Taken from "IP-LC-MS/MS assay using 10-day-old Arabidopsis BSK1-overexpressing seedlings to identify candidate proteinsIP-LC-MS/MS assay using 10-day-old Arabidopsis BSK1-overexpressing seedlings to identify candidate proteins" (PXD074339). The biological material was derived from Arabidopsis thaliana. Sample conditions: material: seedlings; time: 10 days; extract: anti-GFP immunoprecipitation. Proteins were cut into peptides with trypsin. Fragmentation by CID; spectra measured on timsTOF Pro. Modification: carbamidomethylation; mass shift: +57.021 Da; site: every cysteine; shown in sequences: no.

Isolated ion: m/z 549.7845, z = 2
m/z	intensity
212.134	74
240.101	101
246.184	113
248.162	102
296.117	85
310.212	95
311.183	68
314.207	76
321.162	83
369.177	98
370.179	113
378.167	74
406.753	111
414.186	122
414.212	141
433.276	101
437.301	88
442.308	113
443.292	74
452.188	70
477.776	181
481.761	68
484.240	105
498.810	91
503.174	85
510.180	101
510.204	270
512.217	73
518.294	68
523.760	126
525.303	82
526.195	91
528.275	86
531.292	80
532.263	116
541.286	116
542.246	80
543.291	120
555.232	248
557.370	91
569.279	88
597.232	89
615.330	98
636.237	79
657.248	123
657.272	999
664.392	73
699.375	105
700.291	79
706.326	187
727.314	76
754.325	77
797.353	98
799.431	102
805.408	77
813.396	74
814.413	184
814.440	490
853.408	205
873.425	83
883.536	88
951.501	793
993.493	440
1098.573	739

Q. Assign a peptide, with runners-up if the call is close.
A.
  FHEQDPVVK [99%]

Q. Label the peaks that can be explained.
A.
246.184 → y2+
414.186 → b3+
442.308 → y4+
510.204 → internal HEQD
542.246 → b4+
657.272 → b5+
754.325 → b6+
814.440 → y7+
951.501 → y8+
1098.573 → p+

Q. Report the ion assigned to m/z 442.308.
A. The peak at m/z 442.308 is the ion y4+, which here means the last 4 residues (PVVK), charge 1+.

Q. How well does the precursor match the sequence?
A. m/z calculated: 549.7826. Resulting error: +3.5 ppm.

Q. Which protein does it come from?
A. 1-aminocyclopropane-1-carboxylate oxidase homolog 10 (At5g43450, Q9LSW6), residues 113 to 121; the same sequence is also encoded elsewhere (other genes: 1).